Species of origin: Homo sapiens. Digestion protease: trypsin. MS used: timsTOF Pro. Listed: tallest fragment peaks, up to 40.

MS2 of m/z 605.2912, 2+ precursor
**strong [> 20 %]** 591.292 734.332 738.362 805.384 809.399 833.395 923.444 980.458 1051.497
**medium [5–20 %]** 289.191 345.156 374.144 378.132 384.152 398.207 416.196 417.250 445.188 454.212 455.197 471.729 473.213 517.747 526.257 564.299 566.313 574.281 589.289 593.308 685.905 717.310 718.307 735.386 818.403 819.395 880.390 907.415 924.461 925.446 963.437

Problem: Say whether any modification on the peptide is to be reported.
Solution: Yep: propionamide on C8.

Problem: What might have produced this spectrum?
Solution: SAAGNAFC(+71.04)QAAK 0.99

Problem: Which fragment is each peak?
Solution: y3 289.191 | y4 417.250 | y5 591.292 | y6 738.362 | y7 809.399 | y8 923.444 | y9 980.458 | y10 1051.497 | y10^2 526.257 | y9-NH3 963.437 | y10-NH3^2 517.747 | b5-NH3 384.152 | b6-H2O 454.212 | b6-NH3 455.197 | int. C(+71.04)QAA 445.188

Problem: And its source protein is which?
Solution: Beta-soluble NSF attachment protein (NAPB, Q9H115), residues 59 to 70.

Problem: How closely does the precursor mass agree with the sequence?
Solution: The calculated m/z equals 605.2877; accordingly, the error equals +5.8 ppm.

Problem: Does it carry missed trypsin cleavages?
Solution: No, none.

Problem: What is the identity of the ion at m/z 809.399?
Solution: m/z 809.399 corresponds to y7, i.e. the last 7 residues (AFCQAAK), charge 1+.